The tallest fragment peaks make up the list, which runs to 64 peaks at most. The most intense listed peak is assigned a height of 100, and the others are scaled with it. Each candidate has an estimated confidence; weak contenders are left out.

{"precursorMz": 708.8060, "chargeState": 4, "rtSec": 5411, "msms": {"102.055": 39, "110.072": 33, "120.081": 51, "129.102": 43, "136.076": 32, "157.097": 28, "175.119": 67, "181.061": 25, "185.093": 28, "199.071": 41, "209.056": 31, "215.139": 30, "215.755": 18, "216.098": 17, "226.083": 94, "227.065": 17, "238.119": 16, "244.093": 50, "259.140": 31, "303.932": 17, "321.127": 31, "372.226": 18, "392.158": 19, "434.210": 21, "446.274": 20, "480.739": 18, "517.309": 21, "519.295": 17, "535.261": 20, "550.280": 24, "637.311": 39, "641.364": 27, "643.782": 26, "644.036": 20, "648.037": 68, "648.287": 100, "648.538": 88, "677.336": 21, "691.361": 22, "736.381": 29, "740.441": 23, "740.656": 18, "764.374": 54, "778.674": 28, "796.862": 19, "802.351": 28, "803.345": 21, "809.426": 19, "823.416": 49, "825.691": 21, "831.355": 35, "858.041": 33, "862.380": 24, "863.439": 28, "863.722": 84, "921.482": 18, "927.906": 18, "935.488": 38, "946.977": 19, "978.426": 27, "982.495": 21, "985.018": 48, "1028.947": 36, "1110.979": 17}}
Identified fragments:
  175.12 y1
  550.28 y4
  637.31 y5
  736.38 y6
  823.42 y7
  480.74 y8++
  796.86 y13++
  862.38 y14++
  927.91 y15++
  1028.95 y17++
  740.66 y18+++
  778.67 y19+++
  802.35 y20+++
  831.36 y21+++
  863.72 y22+++
  648.04 y22++++
  244.09 b2
  978.43 b9
  226.08 b2-H2O
  227.07 b2-NH3
  102.06 a1
  216.10 a2
  157.10 int(PS-CO)
  185.09 int(PS)
  110.07 immonium H
  120.08 immonium F
  136.08 immonium Y
  648.29 y22++++ M+1
  648.54 y22++++ M+2
Possible sequences:
#1 ENPSANYTTMMKEEMDHSVSPFMR [0.99]
Modifications: none
Precursor mass error: -2.6 ppm
Cleavages seen: 15 of 23
Protein: Sulfotransferase 1 family member D1 (Sult1d1, Q3UZZ6)
Precursor neutral mass: 2831.195 Da

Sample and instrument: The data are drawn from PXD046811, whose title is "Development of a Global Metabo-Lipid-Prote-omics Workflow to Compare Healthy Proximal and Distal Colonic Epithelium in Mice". Biological source: Mus musculus. The sample: genotype: wild type; health: healthy. Protease for the digest: trypsin. The mass spectrometer used was Q Exactive HF-X, with HCD as the fragmentation method.